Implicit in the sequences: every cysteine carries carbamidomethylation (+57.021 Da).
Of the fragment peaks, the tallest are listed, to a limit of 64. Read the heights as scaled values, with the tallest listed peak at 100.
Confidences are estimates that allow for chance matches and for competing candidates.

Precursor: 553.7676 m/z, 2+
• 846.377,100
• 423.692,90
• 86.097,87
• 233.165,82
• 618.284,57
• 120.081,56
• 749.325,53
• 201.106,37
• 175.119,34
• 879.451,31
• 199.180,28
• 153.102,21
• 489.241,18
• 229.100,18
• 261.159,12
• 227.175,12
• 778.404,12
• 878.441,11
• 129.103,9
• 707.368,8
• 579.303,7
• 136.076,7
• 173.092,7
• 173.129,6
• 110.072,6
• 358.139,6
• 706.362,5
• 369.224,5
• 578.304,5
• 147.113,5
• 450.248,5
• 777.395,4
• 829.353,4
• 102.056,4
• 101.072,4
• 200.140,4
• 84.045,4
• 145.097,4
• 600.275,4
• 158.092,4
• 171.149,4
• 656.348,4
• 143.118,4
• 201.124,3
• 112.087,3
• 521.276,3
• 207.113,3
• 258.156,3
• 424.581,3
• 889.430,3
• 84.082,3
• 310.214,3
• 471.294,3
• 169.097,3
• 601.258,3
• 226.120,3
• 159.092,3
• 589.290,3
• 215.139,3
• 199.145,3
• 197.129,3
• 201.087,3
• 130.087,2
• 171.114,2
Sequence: FIPMENAER
Match probability: 0.99
Elemental formula: C48H75N13O15S | Error: -1.8 ppm | Matched intensity: 65% | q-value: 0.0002 | Protein: MPN domain-containing protein (FRAAL1498, Q0RQM0) | Location: 40-48 | Neutral mass: 1105.521 Da
Annotated peaks:
84.05,immonium E-H2O
86.10,immonium L/I
102.06,immonium E
112.09,immonium R-NH3
120.08,immonium F
158.09,y1-NH3
173.09,int. AE-CO
175.12,y1
201.09,int. AE
201.11,int. PM-CO
229.10,int. PM
233.17,a2
261.16,b2
423.69,y7++
489.24,y4
601.26,y5-NH3
749.33,y6
829.35,y7-NH3
846.38,y7

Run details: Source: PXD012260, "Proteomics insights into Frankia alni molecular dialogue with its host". Biological source: Frankia alni ACN14a. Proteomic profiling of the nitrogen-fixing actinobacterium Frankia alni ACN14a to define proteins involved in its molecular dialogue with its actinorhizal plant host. Recorded for this sample: strain: ACN14a. Protease used: trypsin. MS instrument: Q Exactive.